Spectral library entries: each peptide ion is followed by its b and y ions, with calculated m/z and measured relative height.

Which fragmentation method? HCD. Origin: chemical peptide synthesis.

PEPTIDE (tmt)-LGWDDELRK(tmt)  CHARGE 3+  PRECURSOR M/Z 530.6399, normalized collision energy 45
266.692=6 y2²⁺;
323.234=62 y3²⁺;
343.254=42 b1;
376.276=100 y1;
387.755=43 y4²⁺;
400.276=50 b2;
445.269=27 y5²⁺;
502.782=3 y6²⁺;
532.377=2 y2;
586.355=20 b3;
595.822=3 y7²⁺;
607.822=2 b8²⁺;
624.333=13 y8²⁺;
645.461=4 y3;
701.382=52 b4;
774.503=4 y4;
816.409=78 b5;
889.530=4 y5;
945.452=22 b6;
1004.557=5 y6;
1058.536=8 b7;
1190.637=2 y7;
1247.658=7 y8

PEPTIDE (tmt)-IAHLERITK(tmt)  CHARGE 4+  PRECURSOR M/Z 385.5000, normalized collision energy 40
276.179=14 b3²⁺;
317.198=3 b6³⁺;
332.721=3 b4²⁺;
343.254=88 b1;
373.758=12 y4²⁺;
375.903=3 y7³⁺;
376.276=25 y1;
397.242=3 b5²⁺;
414.291=100 b2;
438.279=17 y5²⁺;
475.293=2 b6²⁺;
477.323=35 y2;
494.821=35 y6²⁺;
551.350=20 b3;
563.351=4 y7²⁺;
590.407=15 y3;
598.869=4 y8²⁺;
664.434=1 b4;
793.477=2 b5

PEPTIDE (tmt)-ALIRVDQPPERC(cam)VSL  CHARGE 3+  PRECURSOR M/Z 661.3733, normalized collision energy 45
132.102=9 y1;
219.134=10 y2;
301.207=30 b1;
342.242=30 b4²⁺;
391.776=3 b5²⁺;
414.291=63 b2;
449.290=100 b6²⁺;
479.245=1 y8²⁺;
513.319=34 b7²⁺;
527.375=24 b3;
561.845=7 b8²⁺;
610.372=2 b9²⁺;
634.334=7 y5;
674.893=7 b10²⁺;
763.377=1 y6;
860.429=10 y7;
897.572=7 b6;
957.482=13 y8;
1025.630=2 b7;
1085.541=7 y9;
1200.568=1 y10

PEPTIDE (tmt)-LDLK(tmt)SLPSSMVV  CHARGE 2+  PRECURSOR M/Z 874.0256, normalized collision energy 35
217.155=7 y2;
343.254=14 b1;
458.281=32 b2;
564.873=79 b6²⁺;
571.365=5 b3;
613.400=11 b7²⁺;
619.312=9 y6;
656.916=35 b8²⁺;
700.432=100 b9²⁺;
765.952=90 b10²⁺;
815.486=49 b11²⁺;
928.623=8 b4;
1015.655=11 b5;
1128.739=15 b6;
1176.686=1 y9;
1289.770=4 y10;
1312.824=2 b8;
1399.856=1 b9;
1404.797=2 y11;
1530.897=1 b10

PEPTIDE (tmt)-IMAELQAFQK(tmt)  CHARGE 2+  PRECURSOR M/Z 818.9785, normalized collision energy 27
343.254=100 b1;
376.276=58 y1;
474.295=53 b2;
504.334=39 y2;
545.332=35 b3;
647.855=4 y9²⁺;
651.403=43 y3;
674.374=57 b4;
722.440=49 y4;
787.459=50 b5;
850.498=42 y5;
915.517=38 b6;
963.582=33 y6;
986.554=26 b7;
1092.625=20 y7;
1133.623=16 b8;
1163.662=24 y8;
1261.681=13 b9;
1294.703=39 y9

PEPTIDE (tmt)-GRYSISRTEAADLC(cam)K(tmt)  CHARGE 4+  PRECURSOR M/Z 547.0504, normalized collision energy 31
222.150=5 b2²⁺;
268.657=7 y2²⁺;
303.682=1 b3²⁺;
325.199=3 y3²⁺;
350.540=1 b7³⁺;
376.276=19 y1;
418.231=1 y5²⁺;
427.237=9 b9³⁺;
450.916=2 b10³⁺;
474.595=3 b11³⁺;
512.937=100 b12³⁺;
525.306=1 b7²⁺;
536.306=33 y2;
550.632=12 b13³⁺;
603.975=3 b14³⁺;
649.390=24 y3;
690.361=2 y10²⁺;
711.389=1 b11²⁺;
764.417=2 y4;
768.902=7 b12²⁺;
825.444=2 b13²⁺;
835.455=1 y5;
871.951=1 y13²⁺;
906.492=2 y6

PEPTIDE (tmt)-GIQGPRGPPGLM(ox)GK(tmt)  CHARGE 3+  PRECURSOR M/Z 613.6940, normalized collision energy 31
287.192=17 b1;
290.670=4 y3²⁺;
376.276=20 y1;
400.276=35 b2;
419.758=100 b6²⁺;
424.249=4 y6²⁺;
433.297=52 y2;
448.269=67 b7²⁺;
472.775=46 y7²⁺;
496.796=13 b8²⁺;
501.286=24 y8²⁺;
528.334=52 b3;
545.322=13 b9²⁺;
573.833=15 b10²⁺;
580.333=35 y3;
585.356=35 b4;
627.863=13 y10²⁺;
630.375=30 b11²⁺;
656.374=28 y11²⁺;
693.417=11 y4;
703.892=15 b12²⁺;
720.403=43 y12²⁺;
732.403=9 b13²⁺;
750.438=15 y5;
776.945=15 y13²⁺;
838.510=9 b6;
847.491=37 y6;
944.544=24 y7;
1463.799=4 b13

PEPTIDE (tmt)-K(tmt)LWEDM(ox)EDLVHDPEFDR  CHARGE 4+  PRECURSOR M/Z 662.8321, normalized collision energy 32
175.119=19 y1;
290.146=1 y2;
294.218=2 b1²⁺;
332.158=2 y5²⁺;
350.760=3 b2²⁺;
437.214=7 y3;
443.799=4 b3²⁺;
458.201=18 y7²⁺;
507.736=2 y8²⁺;
508.321=6 b4²⁺;
564.278=2 y9²⁺;
565.834=21 b5²⁺;
566.257=1 y4;
587.428=2 b1;
624.331=2 b11³⁺;
639.352=6 b6²⁺;
663.310=100 y5;
700.512=1 b2;
703.873=5 b7²⁺;
761.387=51 b8²⁺;
778.337=16 y6;
817.929=20 b9²⁺;
867.463=8 b10²⁺;
915.396=16 y7;
1014.464=3 y8

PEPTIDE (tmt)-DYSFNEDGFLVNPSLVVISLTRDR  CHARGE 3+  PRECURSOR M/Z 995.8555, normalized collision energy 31
175.119=39 y1;
290.146=4 y2;
345.197=16 b1;
374.209=3 y6²⁺;
430.751=3 y7²⁺;
480.285=4 y8²⁺;
508.260=9 b2;
529.819=3 y9²⁺;
547.295=2 y4;
586.362=1 y10²⁺;
595.292=7 b3;
660.379=3 y5;
678.404=23 y12²⁺;
735.425=11 y13²⁺;
742.361=10 b4;
747.411=4 y6;
784.960=7 y14²⁺;
841.502=5 y15²⁺;
856.404=9 b5;
860.495=7 y7;
915.036=2 y16²⁺;
943.547=100 y17²⁺;
959.563=6 y8;
985.446=13 b6;
1001.060=11 y18²⁺;
1058.632=4 y9;
1065.581=6 y19²⁺;
1100.473=59 b7;
1122.603=8 y20²⁺;
1157.495=25 b8;
1171.716=2 y10;
1196.137=4 y21²⁺;
1239.653=10 y22²⁺;
1304.563=26 b9;
1321.185=14 y23²⁺;
1355.801=11 y12;
1406.224=26 b23²⁺;
1469.844=5 y13;
1516.716=13 b11;
1630.759=9 b12

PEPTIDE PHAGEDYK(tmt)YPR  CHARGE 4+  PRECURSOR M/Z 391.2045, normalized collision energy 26
136.589=3 y2²⁺;
175.119=27 y1;
182.092=1 b4²⁺;
218.121=3 y3²⁺;
235.119=41 b2;
246.614=10 b5²⁺;
272.172=58 y2;
304.127=14 b6²⁺;
306.156=8 b3;
363.178=10 b4;
385.659=2 b7²⁺;
396.750=100 y4²⁺;
435.235=56 y3;
478.282=44 y5²⁺;
492.220=10 b5;
535.795=37 y6²⁺;
564.288=36 b8²⁺;
607.247=57 b6;
770.310=2 b7

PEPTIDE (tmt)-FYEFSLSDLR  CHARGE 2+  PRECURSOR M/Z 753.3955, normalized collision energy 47
175.119=66 y1;
288.203=100 y2;
377.239=33 b1;
403.230=1 y3;
490.262=1 y4;
540.302=19 b2;
603.346=1 y5;
669.345=37 b3;
690.378=2 y6;
816.413=11 b4;
837.446=3 y7;
903.445=7 b5

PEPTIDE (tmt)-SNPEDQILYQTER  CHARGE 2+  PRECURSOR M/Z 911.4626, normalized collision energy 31
175.119=34 y1;
304.162=2 y2;
317.202=27 b1;
405.209=9 y3;
431.245=64 b2;
528.298=2 b3;
533.268=11 y4;
657.341=18 b4;
696.331=19 y5;
772.367=100 b5;
809.415=15 y6;
900.426=24 b6;
922.499=9 y7;
1013.510=29 b7;
1050.558=88 y8;
1126.594=25 b8;
1165.585=16 y9;
1289.657=18 b9;
1294.627=2 y10;
1391.680=60 y11;
1417.716=9 b10;
1505.723=17 y12;
1647.806=14 b12

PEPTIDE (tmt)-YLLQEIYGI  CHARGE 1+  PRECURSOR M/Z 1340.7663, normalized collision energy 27
393.234=13 b1;
506.318=23 b2;
619.402=34 b3;
722.372=1 y6;
747.460=34 b4;
876.503=81 b5;
948.540=1 y8;
989.587=100 b6;
1152.650=67 b7;
1209.672=23 b8

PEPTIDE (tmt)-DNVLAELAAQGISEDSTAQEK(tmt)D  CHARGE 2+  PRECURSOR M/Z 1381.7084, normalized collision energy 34
345.197=32 b1;
459.240=29 b2;
491.303=37 y2;
558.308=70 b3;
620.345=26 y3;
671.393=74 b4;
742.430=62 b5;
748.404=22 y4;
819.441=20 y5;
871.472=100 b6;
920.489=10 y6;
984.556=74 b7;
1007.521=55 y7;
1055.593=72 b8;
1122.548=18 y8;
1126.631=41 b9;
1251.590=9 y9;
1254.689=24 b10;
1311.711=15 b11;
1315.190=16 b21²⁺;
1338.622=38 y10;
1424.795=11 b12;
1451.706=6 y11;
1508.728=29 y12;
1511.827=3 b13;
1636.786=8 y13;
1707.823=16 y14;
1755.896=7 b15;
1778.861=13 y15;
1891.945=7 y16